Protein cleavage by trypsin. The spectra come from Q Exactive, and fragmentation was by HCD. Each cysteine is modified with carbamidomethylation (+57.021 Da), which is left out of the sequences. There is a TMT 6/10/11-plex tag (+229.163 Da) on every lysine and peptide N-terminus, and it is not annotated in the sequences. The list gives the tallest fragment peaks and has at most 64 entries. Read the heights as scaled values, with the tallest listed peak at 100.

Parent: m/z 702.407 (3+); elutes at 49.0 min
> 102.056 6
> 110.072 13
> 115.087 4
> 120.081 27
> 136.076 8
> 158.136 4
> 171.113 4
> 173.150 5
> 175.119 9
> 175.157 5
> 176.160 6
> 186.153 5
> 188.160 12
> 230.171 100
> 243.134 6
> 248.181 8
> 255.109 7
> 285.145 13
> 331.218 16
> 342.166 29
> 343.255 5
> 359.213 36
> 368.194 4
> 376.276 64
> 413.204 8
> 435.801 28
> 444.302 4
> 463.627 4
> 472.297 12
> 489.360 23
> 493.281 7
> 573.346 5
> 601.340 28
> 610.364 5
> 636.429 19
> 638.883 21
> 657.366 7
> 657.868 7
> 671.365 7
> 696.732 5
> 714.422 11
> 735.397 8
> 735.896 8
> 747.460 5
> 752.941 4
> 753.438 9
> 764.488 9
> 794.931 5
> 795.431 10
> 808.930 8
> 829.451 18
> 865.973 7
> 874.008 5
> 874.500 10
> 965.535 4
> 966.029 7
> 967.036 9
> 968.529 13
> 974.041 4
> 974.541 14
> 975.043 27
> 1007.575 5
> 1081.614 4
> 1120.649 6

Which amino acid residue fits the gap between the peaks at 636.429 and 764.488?
Peak-to-peak difference 128.059; matches glutamine (Q), residue mass 128.059.

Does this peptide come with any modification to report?
Negative.

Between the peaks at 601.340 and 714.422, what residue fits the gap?
The gap amounts to 113.082; the matching residue is leucine or isoleucine (L/I) at residue mass 113.084.

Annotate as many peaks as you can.
376.28 y1
489.36 y2
636.43 y3
764.49 y4
1007.58 y6
1120.65 y7
638.88 y8++
752.94 y10++
874.01 y12++
359.21 b1
472.30 b2
601.34 b3
714.42 b4
829.45 b5
493.28 b6++
671.37 b9++
735.40 b10++
808.93 b11++
747.46 y4-NH3
968.53 b6-NH3
1081.61 b7-NH3
331.22 a1
444.30 a2
573.35 a3
696.73 parent-NH3+++
243.13 int(IE)
102.06 immonium E
120.08 immonium F
230.17 tag ion
735.90 b10++ 13C

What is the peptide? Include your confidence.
{"EIEIDRLNEQFIK": "99%"}

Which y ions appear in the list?
y1, y2, y3, y4, y6, y7, y8, y10 and y12.